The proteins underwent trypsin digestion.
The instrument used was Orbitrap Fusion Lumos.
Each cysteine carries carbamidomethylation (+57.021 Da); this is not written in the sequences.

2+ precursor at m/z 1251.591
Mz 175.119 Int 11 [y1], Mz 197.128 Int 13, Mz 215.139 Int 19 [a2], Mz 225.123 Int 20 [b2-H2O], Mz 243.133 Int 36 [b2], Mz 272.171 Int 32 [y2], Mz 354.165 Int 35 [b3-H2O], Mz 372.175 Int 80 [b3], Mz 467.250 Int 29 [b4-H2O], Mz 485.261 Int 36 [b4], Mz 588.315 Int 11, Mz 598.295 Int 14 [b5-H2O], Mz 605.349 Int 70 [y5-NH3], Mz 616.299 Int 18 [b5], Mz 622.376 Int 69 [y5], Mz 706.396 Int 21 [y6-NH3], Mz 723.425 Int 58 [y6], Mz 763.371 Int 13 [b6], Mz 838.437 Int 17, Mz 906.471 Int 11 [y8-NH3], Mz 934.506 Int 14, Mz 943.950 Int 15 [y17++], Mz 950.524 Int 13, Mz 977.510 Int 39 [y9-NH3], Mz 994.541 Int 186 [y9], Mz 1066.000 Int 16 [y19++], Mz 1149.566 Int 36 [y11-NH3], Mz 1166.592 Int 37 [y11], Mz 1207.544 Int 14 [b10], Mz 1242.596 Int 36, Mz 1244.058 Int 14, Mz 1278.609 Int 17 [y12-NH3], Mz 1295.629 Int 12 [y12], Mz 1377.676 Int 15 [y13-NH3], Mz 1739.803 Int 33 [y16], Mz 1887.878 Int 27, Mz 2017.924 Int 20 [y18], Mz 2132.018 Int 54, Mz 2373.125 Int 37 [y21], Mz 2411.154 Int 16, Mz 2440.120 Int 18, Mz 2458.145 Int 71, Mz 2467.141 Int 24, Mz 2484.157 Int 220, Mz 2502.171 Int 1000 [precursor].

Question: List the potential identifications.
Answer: ELELMFGCQVEGDAAETPPRPR - secure

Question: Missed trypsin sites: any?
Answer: No.

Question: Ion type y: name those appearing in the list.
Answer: y1, y2, y5, y6, y9, y11, y12, y16, y17, y18, y19 and y21.